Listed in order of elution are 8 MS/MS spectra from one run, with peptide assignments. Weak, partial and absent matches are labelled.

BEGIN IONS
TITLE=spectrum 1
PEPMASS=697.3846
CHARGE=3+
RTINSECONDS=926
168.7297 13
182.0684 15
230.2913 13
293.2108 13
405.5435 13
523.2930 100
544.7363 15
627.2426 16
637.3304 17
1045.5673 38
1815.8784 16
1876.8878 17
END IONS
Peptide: unidentified

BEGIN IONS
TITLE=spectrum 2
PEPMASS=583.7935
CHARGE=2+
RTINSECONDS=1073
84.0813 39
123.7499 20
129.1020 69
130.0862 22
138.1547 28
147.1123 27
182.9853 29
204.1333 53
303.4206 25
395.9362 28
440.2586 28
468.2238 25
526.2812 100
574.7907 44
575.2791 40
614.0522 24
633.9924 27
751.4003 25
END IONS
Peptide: no peptide assigned

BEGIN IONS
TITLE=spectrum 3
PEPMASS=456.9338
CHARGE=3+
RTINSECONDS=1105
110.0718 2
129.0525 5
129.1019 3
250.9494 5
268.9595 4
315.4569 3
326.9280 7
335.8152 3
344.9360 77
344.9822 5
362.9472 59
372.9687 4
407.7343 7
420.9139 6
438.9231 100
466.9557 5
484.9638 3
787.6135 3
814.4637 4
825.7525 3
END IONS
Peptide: none found

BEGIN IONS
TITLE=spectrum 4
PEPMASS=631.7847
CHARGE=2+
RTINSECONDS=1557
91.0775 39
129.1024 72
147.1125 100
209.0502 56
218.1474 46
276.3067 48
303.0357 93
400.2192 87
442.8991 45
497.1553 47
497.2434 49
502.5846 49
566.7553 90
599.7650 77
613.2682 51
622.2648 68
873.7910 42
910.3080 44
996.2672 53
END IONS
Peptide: no confident match

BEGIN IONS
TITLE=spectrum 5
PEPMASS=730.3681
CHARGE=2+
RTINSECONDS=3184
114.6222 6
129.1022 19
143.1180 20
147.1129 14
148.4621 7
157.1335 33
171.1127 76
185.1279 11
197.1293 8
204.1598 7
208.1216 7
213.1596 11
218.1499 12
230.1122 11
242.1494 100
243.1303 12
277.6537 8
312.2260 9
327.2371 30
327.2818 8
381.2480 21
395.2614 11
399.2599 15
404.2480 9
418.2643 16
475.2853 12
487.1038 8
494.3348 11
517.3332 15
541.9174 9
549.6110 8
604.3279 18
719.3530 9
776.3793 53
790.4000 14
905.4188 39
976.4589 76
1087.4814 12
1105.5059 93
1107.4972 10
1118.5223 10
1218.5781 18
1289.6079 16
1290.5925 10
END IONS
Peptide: no confident match

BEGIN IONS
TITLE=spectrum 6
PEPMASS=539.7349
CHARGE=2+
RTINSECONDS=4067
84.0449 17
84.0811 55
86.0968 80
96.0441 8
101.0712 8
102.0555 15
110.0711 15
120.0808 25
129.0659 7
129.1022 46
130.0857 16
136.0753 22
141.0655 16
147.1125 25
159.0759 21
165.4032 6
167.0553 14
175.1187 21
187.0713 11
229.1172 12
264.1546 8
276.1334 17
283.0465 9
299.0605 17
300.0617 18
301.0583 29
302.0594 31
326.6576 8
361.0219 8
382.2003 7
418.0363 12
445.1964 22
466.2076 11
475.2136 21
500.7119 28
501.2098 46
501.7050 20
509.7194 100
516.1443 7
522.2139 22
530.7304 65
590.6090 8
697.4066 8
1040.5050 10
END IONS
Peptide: no confident match

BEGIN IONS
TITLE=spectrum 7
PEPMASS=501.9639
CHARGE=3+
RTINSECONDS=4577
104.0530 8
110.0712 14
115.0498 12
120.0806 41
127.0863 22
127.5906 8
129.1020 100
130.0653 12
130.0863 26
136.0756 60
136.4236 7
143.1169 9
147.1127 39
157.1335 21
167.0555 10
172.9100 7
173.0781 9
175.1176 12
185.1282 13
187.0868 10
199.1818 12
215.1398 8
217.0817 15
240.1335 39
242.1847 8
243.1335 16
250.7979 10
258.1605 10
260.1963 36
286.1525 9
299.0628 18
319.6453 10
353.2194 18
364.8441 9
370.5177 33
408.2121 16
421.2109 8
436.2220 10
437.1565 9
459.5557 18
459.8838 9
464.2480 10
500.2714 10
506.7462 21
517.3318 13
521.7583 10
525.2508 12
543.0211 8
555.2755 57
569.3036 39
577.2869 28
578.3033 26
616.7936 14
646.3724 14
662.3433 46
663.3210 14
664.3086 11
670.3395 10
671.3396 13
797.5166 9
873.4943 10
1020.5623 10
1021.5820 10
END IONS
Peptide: EKIIFNLEKELK
ID confidence: 0.90
Marked peaks:
ion	m/z
y1-H2O	129.1020
immonium F	120.0806
b2-H2O	240.1335
y1	147.1127
y2	260.1963
y1-NH3	130.0863
b3-H2O	353.2194
y5	646.3724
y4	517.3318
y8	1020.5623
LEKE internal	500.2714
y7	873.4943
y2-H2O	242.1847

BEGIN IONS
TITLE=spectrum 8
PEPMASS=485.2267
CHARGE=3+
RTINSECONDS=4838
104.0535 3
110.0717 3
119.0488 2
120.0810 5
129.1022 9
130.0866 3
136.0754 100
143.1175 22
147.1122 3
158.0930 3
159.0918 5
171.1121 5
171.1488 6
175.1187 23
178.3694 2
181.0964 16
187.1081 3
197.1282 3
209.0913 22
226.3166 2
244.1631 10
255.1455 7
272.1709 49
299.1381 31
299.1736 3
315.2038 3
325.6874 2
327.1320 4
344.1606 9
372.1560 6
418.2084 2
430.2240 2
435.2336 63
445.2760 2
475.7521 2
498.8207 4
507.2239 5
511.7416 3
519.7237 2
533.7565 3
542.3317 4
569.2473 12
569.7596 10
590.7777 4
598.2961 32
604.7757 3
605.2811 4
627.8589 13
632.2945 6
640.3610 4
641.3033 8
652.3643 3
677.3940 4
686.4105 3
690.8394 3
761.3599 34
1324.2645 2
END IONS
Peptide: unknown

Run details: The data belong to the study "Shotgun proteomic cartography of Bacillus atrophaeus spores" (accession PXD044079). The sample material stems from Bacillus atrophaeus ATCC 9372. The sample: strain: ATCC 9372; material: spores; extract: SDS-PAGE single band, trypsin digest. Digestion enzyme: trypsin. Instrument of acquisition: Q Exactive HF.